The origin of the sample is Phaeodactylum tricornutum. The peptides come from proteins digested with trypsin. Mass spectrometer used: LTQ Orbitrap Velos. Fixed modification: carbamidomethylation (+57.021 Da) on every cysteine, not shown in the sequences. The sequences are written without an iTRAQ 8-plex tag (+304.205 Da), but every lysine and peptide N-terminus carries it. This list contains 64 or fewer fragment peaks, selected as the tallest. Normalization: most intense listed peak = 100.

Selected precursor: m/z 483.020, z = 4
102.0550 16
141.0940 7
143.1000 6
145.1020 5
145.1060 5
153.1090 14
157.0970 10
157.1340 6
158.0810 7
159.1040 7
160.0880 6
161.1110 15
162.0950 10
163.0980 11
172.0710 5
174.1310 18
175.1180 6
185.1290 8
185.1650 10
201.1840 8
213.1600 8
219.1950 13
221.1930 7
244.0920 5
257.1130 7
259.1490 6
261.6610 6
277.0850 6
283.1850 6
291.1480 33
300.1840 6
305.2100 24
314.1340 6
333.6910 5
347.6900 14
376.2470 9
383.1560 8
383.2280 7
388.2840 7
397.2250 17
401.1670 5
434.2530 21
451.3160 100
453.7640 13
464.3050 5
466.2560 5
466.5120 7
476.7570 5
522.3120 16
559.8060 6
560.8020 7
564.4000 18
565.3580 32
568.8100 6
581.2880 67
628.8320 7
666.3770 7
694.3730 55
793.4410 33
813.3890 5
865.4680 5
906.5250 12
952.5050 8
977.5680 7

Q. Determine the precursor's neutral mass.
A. First m/z − 1.00728, then × 4: 1928.051 Da.

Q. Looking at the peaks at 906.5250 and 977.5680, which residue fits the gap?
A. Measured gap 71.0430 versus residue mass 71.0371: a match to alanine (A).

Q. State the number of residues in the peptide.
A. Length: 12 residues.

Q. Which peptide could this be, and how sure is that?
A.
- EM(+15.99)IVLASGNENK 99%

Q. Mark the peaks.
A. 102.0550 -> E immonium; 157.1340 -> int LA-CO; 172.0710 -> int GN; 185.1290 -> int LA; 185.1650 -> int IV-CO; 213.1600 -> int IV; 244.0920 -> int NE; 283.1850 -> y2(2+); 305.2100 -> whole tag; 434.2530 -> b1; 451.3160 -> y1; 476.7570 -> y6(2+); 559.8060 -> y8-H2O(2+); 565.3580 -> y2; 568.8100 -> y8(2+); 581.2880 -> b2; 666.3770 -> a3; 694.3730 -> b3; 793.4410 -> b4; 865.4680 -> y5; 906.5250 -> b5; 952.5050 -> y6; 977.5680 -> b6